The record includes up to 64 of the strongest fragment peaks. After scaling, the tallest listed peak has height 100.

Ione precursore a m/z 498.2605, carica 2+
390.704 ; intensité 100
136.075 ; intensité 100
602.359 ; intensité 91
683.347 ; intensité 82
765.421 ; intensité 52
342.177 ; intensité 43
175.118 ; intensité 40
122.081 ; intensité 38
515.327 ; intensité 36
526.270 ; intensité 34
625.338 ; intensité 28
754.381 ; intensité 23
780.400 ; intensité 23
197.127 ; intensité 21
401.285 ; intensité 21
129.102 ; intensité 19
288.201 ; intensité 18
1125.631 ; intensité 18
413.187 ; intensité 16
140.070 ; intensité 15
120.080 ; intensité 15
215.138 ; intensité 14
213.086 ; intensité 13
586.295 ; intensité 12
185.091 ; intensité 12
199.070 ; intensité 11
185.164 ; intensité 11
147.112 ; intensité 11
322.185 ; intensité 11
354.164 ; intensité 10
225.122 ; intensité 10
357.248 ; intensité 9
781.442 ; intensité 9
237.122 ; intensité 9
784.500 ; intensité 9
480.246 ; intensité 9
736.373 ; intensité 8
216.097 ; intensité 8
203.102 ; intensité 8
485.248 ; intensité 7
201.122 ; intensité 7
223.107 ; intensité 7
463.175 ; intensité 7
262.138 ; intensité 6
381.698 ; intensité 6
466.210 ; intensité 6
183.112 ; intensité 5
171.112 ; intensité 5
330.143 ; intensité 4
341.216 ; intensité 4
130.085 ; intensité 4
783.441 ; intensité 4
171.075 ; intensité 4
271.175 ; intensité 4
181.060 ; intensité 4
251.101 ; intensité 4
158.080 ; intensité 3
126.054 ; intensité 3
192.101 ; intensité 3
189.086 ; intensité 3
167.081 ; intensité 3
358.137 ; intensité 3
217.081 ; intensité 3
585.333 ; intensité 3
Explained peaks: 175.118 -> y1 +R | 288.201 -> y2 +I | 401.285 -> y3 +I | 515.327 -> y4 +N | 602.359 -> y5 +S | 765.421 -> y6 +Y | 271.175 -> y2-NH3 | 585.333 -> y5-NH3 | 213.086 -> b2-H2O | 203.102 -> a2 | 341.216 -> internal NII | 136.075 -> Y immonium
Sequence: ETYSNIIR
P(correct): 99%
Could also be: none
Modified residues: none; Chemical formula: C43H70N12O15; Monoisotopic mass: 994.5084 Da; Intensity explained: 34%; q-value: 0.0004; Precursor neutral mass: 994.506 Da; Stretches of unproven order: E1-T2

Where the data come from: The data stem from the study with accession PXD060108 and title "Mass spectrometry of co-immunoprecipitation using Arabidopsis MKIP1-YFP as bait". Source organism: Arabidopsis thaliana. Recorded for this sample: strain: Col-0; extract: anti-YFP co-immunoprecipitate. Peptides were generated by digestion with trypsin. The experiment used Q Exactive as its mass spectrometer. Peaks come from MaxQuant's processed lists, in which most multiply charged fragments are given as 1+.